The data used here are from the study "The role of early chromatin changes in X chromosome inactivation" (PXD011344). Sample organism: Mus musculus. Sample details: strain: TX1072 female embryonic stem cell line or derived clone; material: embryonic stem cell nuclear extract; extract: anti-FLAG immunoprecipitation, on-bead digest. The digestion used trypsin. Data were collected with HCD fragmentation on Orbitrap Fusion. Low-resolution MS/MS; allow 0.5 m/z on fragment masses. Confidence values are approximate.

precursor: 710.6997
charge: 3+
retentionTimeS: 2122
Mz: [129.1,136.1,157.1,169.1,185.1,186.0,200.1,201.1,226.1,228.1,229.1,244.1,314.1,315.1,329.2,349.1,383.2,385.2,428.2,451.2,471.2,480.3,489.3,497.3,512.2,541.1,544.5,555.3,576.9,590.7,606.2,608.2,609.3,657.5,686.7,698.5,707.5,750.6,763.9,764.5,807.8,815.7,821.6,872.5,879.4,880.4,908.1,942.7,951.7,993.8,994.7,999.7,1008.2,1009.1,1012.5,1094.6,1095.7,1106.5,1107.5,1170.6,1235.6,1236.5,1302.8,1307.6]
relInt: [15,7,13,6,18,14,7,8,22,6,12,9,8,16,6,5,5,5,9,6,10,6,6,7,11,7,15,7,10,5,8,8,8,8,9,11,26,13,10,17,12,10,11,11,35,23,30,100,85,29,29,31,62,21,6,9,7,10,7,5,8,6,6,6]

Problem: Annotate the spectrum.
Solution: b2-NH3 at 169.1 | y2 at 229.1 | b3 at 315.1 | b4-NH3 at 385.2 | b5-H2O at 471.2 | b5 at 489.3 | b16(3+) at 544.5 | y18(3+) at 606.2 | y15-H2O(2+) at 763.9 | b16(2+) at 815.7 | y16(2+) at 821.6 | b17(2+) at 872.5 | b18(2+) at 908.1 | b19-H2O(2+) at 942.7 | b19(2+) at 951.7 | b20(2+) at 1008.2 | y10 at 1094.6 | y10 isotope at 1095.7

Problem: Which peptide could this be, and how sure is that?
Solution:
#1 ANESSPKPAGPPPERDIASLP (0.99)

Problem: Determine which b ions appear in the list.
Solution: b3, b5, b16, b17, b18, b19 and b20.

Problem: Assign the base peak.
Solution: The peak at m/z 942.7 is assigned to b19-H2O(2+), which represents the first 19 residues (ANESSPKPAGPPPERDIAS), charge 2+ after loss of water.

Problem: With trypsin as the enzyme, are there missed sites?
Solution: 1, located after R15.

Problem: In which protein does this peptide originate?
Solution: Allograft inflammatory factor 1-like (Aif1l, Q9EQX4), residues 130 to 150.